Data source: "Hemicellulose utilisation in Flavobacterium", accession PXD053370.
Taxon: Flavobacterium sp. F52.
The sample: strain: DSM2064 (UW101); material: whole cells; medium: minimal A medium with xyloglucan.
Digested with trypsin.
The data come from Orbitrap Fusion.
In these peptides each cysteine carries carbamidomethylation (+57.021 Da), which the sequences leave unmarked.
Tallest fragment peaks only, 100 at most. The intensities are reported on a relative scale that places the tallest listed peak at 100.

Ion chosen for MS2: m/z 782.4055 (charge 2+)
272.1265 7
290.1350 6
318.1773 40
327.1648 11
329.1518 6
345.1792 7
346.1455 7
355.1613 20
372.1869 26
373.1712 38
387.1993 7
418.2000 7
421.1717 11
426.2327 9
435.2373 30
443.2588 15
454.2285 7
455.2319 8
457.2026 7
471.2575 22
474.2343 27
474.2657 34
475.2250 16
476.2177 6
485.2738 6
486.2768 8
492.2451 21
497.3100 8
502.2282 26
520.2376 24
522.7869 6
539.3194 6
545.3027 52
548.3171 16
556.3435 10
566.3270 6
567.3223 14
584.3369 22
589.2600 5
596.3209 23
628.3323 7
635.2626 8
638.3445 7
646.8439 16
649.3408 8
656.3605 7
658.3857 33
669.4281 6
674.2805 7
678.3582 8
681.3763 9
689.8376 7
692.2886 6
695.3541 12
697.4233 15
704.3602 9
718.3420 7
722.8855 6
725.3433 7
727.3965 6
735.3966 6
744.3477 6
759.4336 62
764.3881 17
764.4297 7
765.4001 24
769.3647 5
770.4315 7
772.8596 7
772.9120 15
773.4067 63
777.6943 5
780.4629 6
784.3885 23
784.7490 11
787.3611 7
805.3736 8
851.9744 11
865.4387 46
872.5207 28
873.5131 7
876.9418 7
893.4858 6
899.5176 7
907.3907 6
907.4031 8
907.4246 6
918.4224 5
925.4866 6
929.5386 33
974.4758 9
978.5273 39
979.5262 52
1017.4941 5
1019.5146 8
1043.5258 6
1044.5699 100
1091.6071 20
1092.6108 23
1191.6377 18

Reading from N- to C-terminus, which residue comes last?
Lysine, written K.

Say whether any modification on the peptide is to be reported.
Yes, it is modified: deamidation on N6.

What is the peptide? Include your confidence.
GVDTFN[+0.9840]GLTLAGVGNK (prob. 99%)

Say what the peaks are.
272.1265 = b3 | 318.1773 = y3 | 345.1792 = a4 | 355.1613 = b4-18 | 373.1712 = b4 | 421.1717 = int(TFN[+0.9840]G) | 474.2657 = y5 | 492.2451 = a5 | 502.2282 = b5-18 | 520.2376 = b5 | 522.7869 = y11^2 | 545.3027 = y6 | 596.3209 = y12^2 | 635.2626 = b6 | 646.8439 = y13^2 | 658.3857 = y7 | 674.2805 = b7-18 | 692.2886 = b7 | 695.3541 = y14-18^2 | 704.3602 = y14^2 | 759.4336 = y8 | 773.4067 = parent-18^2 | 787.3611 = b8-18 | 805.3736 = b8 | 872.5207 = y9 | 929.5386 = y10 | 1019.5146 = b10 | 1044.5699 = y11 | 1191.6377 = y12

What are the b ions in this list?
b3, b4, b5, b6, b7, b8 and b10.